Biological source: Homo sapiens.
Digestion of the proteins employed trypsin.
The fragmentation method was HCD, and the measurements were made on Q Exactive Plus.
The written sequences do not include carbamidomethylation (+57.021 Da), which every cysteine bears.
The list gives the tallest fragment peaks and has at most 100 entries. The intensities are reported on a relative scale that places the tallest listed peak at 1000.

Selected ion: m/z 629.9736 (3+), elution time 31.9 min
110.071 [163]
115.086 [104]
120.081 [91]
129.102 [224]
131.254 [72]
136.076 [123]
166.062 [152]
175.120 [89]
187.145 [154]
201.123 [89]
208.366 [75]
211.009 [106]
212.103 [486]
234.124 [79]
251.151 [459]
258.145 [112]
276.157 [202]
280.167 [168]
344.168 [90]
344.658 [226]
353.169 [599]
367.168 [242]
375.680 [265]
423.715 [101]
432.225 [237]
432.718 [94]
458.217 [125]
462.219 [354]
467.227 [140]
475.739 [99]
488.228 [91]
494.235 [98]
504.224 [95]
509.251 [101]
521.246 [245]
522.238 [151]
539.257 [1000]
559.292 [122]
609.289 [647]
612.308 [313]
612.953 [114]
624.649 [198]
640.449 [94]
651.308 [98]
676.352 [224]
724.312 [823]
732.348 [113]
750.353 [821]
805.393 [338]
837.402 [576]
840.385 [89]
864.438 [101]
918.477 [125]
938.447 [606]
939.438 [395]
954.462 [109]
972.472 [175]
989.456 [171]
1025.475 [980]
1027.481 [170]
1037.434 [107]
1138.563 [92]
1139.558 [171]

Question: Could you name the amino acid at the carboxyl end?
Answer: Lysine, symbol K.

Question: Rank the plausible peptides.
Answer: LHSSNPNLSTLDFGEEK
Certainty: high, 99%
Competing matches: none

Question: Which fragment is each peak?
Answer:
mz,ion
276.157,y2
462.219,y4
609.289,y5
724.312,y6
837.402,y7
938.447,y8
1025.475,y9
1138.563,y10
732.348,y13(2+)
251.151,b2
539.257,b5
750.353,b7
375.680,b7(2+)
432.225,b8(2+)
475.739,b9(2+)
129.102,y1-18
258.145,y2-18
521.246,b5-18
367.168,b7-17(2+)
423.715,b8-17(2+)
467.227,b9-17(2+)
201.123,int. LS
212.103,int. NP
110.071,immonium H
120.081,immonium F

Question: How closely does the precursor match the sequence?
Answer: Calculated m/z 629.9743 implies an error of -1.1 ppm.

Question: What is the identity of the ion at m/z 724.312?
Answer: That's y6 at m/z 724.312, in other words the last 6 residues (DFGEEK), charge 1+.

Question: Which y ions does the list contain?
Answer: y2, y4, y5, y6, y7, y8, y9, y10 and y13.